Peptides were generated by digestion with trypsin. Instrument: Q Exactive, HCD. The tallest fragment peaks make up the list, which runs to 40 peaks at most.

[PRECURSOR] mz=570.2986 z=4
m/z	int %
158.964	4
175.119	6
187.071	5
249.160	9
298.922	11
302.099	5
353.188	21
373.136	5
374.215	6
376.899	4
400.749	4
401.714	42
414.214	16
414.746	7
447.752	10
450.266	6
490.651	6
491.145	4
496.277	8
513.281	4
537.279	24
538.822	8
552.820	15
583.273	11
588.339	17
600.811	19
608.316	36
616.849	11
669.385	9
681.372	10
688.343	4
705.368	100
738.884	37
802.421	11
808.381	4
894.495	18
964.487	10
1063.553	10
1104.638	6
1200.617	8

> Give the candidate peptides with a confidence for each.
YLHVRPQPLAGEDPPAYQAR (0.99)

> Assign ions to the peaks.
175.119,y1
187.071,internal GE
249.160,a2
302.099,internal GED
353.188,y6^2+
373.136,internal AGED
374.215,y3
401.714,y7^2+
414.214,b3
447.752,b7^2+
496.277,b8^2+
513.281,b4
537.279,y4
552.820,b9^2+
583.273,internal PLAGED
588.339,b10^2+
608.316,y5
616.849,b11^2+
669.385,b5
681.372,b12^2+
688.343,y6-NH3
705.368,y6
738.884,b13^2+
802.421,y7
894.495,b7
1104.638,b9